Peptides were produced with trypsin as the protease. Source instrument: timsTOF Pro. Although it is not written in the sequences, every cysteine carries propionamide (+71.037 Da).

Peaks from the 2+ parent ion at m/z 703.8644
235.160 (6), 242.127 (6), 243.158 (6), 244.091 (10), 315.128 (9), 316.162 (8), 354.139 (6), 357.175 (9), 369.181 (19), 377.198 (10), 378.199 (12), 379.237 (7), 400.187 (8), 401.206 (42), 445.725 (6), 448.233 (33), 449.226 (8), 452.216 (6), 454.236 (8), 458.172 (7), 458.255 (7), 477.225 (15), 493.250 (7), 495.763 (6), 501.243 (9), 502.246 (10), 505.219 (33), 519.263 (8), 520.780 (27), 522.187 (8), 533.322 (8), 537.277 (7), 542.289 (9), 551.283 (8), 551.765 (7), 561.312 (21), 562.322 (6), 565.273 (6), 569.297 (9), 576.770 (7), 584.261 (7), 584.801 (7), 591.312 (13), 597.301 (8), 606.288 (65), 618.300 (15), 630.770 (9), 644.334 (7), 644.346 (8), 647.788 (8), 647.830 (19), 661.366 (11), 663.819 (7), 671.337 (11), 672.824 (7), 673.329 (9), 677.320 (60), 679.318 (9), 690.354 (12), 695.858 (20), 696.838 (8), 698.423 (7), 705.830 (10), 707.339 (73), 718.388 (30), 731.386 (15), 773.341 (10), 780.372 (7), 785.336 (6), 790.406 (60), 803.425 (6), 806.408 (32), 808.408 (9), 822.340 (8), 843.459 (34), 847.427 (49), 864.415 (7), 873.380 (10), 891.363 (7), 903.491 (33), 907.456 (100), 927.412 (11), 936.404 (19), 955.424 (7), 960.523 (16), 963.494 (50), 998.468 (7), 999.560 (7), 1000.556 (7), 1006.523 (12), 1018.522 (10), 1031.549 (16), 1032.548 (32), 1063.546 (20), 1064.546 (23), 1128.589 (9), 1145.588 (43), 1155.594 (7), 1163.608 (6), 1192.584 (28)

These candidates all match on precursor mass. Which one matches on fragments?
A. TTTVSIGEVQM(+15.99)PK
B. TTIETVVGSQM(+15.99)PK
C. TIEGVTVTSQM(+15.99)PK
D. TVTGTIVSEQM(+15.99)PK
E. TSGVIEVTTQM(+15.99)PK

C (TIEGVTVTSQM(+15.99)PK).

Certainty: confident, 99%
Peak identities:
519.263 y4
606.288 y5
707.339 y6
806.408 y7
907.456 y8
454.236 y8²⁺
1006.523 y9
1063.546 y10
1192.584 y11
401.206 b4
542.289 y5-CH4SO
843.459 y8-CH4SO
1128.589 y11-CH4SO
644.334 y12-H2O²⁺
1064.546 y10 isotope